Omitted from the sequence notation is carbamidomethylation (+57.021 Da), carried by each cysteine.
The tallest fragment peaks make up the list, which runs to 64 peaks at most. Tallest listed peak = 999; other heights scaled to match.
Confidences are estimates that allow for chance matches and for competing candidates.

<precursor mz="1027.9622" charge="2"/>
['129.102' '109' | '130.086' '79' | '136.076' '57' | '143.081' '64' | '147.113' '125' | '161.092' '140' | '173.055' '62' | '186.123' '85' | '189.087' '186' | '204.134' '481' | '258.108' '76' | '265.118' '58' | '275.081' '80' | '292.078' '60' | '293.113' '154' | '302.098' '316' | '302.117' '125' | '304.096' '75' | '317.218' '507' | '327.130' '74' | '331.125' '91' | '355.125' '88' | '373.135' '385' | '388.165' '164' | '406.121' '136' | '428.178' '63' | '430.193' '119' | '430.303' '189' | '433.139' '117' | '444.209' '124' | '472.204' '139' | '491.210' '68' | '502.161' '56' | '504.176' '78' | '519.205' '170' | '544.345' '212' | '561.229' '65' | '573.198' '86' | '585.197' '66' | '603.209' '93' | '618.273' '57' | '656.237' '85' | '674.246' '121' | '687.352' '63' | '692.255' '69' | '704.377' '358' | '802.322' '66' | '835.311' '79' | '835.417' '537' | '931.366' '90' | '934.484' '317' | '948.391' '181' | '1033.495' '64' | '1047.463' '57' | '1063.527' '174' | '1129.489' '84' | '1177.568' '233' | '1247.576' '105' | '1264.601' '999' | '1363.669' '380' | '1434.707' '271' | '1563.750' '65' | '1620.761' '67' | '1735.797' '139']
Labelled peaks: 129.102 y1-H2O | 130.086 y1-NH3 | 147.113 y1 | 161.092 a2 | 173.055 int(N[Deamidated]G) | 186.123 y2-H2O | 189.087 b2 | 204.134 y2 | 258.108 int(GEA) | 275.081 int(CN) | 292.078 int(MC) | 302.098 int(N[Deamidated]GE) | 302.117 b3-H2O | 304.096 int(MN[Deamidated]G) | 317.218 y3 | 331.125 int(SNE) | 373.135 int(N[Deamidated]GEA) | 388.165 int(CNI) | 406.121 int(MCN) | 430.193 int(VSNE) | 430.303 y4 | 433.139 int(MN[Deamidated]GE) | 519.205 int(MCNI) | 544.345 y5 | 603.209 b6-H2O | 674.246 b7-H2O | 687.352 y6-NH3 | 692.255 b7 | 704.377 y6 | 835.417 y7 | 934.484 y8 | 1063.527 y9 | 1177.568 y10 | 1247.576 y11-NH3 | 1264.601 y11 | 1363.669 y12 | 1434.707 y13 | 1563.750 y14 | 1620.761 y15 | 1735.797 y16
Peptide: TSMN[Deamidated]GEAVSNEVMCNILGK
Reliability: 99%
Close rivals: none
Modifications: deamidation on N4 | Formula: C82H139N23O32S3 | Monoisotopic mass: 2053.9119 Da | Mass error: -1.0 ppm | Share of listed intensity explained: 80% | Bonds covered: 17 of 18 | Neutral mass: 2053.910 Da | Order taken from the database: T1-S2

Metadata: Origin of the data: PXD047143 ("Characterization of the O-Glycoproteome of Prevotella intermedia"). Sample source (organism): Prevotella intermedia ATCC 25611 = DSM 20706. Prevotella intermedia was fractionated into membrane, soluble, detergent-extracted inner membrane and outer membrane vesicle samples to characterise its O-glycoproteome. Some membrane and vesicle samples were partially deglycosylated with trifluoromethanesulfonic acid. Proteins were separated by SDS-PAGE into 12 gel segments, digested and analysed by LC-MS/MS. Cells lysed and fractionated; SDS-PAGE into 12 gel segments, in-gel trypsin digestion; Dionex UHPLC with Orbitrap Fusion Lumos, FAIMS, HCD/CID/ETD/EThcD. Sample details: strain: ATCC 25611. Digestion protease: trypsin. Acquisition was done on Orbitrap Fusion Lumos.